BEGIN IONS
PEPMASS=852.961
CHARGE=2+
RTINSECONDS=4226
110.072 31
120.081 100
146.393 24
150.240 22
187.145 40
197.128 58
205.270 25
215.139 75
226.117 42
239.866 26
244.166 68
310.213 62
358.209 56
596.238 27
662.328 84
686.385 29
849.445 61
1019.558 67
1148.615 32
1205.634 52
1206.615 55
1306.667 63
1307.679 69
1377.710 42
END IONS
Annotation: b2 215.139, y12 iso1 1307.679, y2 244.166, b10 1019.558, y12 1306.667, b3-H2O 310.213, y7 849.445, b2-H2O 197.128, y3 358.209, y11 1205.634, y13 1377.710, a2 187.145, y10 1148.615, b7 686.385
First choice: ITLATGEGLYQSINPK
Assignment confidence: firm, 99%
Modifications: none; Elemental formula: C76H125N19O25; Bond coverage: 10 of 15; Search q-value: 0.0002

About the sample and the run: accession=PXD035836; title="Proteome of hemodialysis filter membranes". Organism: Homo sapiens. Sample conditions: material: hemodialysis membrane eluate; clinical group: end stage renal disease; treatment: hemodialysis; extract: chaotropic buffer elution; time: day 9; method: Orbitrap Exploris 480 with FAIMS. The proteins underwent trypsin digestion. Dissociation method: HCD.